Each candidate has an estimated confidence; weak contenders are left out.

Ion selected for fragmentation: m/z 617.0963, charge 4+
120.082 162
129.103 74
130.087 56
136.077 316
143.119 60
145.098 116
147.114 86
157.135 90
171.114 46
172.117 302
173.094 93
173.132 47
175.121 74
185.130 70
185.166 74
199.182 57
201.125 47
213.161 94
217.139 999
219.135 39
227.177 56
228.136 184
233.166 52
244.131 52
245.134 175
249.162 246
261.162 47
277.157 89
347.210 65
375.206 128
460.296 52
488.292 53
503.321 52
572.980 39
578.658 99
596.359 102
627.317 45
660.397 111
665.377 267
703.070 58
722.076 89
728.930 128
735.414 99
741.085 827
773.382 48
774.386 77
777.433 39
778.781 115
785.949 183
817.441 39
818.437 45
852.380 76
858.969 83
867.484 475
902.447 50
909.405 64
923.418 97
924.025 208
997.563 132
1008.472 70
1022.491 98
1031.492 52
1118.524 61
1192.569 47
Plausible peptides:
1. MIGGLFIYNHKGEVLISRVYR	0.99
PTMs: none
Calculated monoisotopic mass: 2464.3413 Da
Backbone bonds with an ion: 12 of 20
Source protein: AP-2 complex subunit mu (AP2M1, Q96CW1)
Residues: 1-21
Taxon: Homo sapiens
Measured neutral mass: 2464.356 Da
Order not fixed by the main ion series: K11-E13, V14-Y20
Explained peaks: 120.082: imm(F) | 136.077: imm(Y) | 143.119: int(IG-CO) | 171.114: int(IG) | 173.132: int(IS-CO) | 175.121: y1 | 185.166: int(VL-CO) | 199.182: int(LI-CO) | 201.125: int(IS) | 213.161: int(VL) | 217.139: a2 | 227.177: int(LI) | 228.136: int(IGG) | 233.166: int(LF-CO) | 245.134: b2 | 249.162: int(IY-CO) | 261.162: int(LF) | 277.157: int(IY) | 375.206: int(GGLF) | 503.321: y8++ | 578.658: y14+++ | 660.397: y11++ | 665.377: y16+++ | 703.070: y17+++ | 722.076: y18+++ | 728.930: y12++ | 741.085: y19+++ | 777.433: y13-NH3++ | 778.781: y20+++ | 785.949: y13++ | 858.969: y14-NH3++ | 867.484: y14++ | 924.025: y15++ | 997.563: y16++

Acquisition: The sample is from Homo sapiens. For digestion, trypsin was used. For these spectra the fragmentation method was HCD.